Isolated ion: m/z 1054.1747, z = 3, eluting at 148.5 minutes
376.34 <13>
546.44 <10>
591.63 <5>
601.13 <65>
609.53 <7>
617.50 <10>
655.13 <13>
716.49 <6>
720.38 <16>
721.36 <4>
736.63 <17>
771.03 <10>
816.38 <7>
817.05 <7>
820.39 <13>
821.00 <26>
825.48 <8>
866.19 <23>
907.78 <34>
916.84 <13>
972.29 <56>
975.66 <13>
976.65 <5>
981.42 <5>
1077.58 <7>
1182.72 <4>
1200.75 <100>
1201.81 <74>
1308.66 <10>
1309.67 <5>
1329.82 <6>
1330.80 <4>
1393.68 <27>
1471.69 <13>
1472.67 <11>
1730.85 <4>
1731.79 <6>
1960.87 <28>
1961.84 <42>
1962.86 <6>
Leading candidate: (+229.16)-MTEEPLM(+15.99)C(+57.02)AYC(+57.02)VTEPGAGSDVAGIK(+229.16) (85%); (+229.16)-M(+15.99)TEEPLMC(+57.02)AYC(+57.02)VTEPGAGSDVAGIK(+229.16) (10%)
PTMs: a TMT 6/10/11-plex tag on the N-terminus, oxidation on M7, carbamidomethylation on C8, carbamidomethylation on C11 and a TMT 6/10/11-plex tag on K25
Calculated mass: 3159.5002 Da
Precursor error: +0.6 ppm
Explained intensity: 79%
Source protein: Medium-chain specific acyl-CoA dehydrogenase, mitochondrial (ACADM, P11310)
Organism: Homo sapiens
Measured neutral mass: 3159.502 Da
Order not shown by the fragments: M1-E4, P5-M7, C8-A9, P15-A17, G18-D20, G23-I24
What each peak is for the leading candidate: y1 at 376.34, y3 at 546.44, y4 at 617.50, y5 at 716.49, y8 at 975.66, y11 at 1200.75, y11^2 at 601.13, y12 at 1329.82, b4 at 720.38, b7 at 1077.58, b9 at 1308.66, b9^2 at 655.13, b10 at 1471.69, b10^2 at 736.63, b11^2 at 816.38, b12 at 1730.85, b12^2 at 866.19, b13^2 at 916.84, b14 at 1960.87, y11-18 at 1182.72, b13-18^2 at 907.78, b14-18^2 at 972.29, b4 M+1 at 721.36, y8 M+1 at 976.65, y11 M+1 at 1201.81, b9 M+1 at 1309.67, y12 M+1 at 1330.80, b10 M+1 at 1472.67, b12 M+1 at 1731.79

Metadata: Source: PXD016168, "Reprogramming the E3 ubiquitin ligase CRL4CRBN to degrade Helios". Sampled organism(s): Homo sapiens. Sample conditions: run type: fraction series; strain: Jurkat; material: cells; health: T-cell acute lymphoblastic leukemia cell line; time: 4 hours; tmt channels: vehicle (DMSO) x3, ALV1 1 µM, ALV2 1 µM; fraction: 23. Peptides were generated by digestion with trypsin. The mass spectrometer used was Orbitrap Fusion Lumos, with CID as the fragmentation method. Low-resolution MS/MS; allow 0.5 m/z on fragment masses.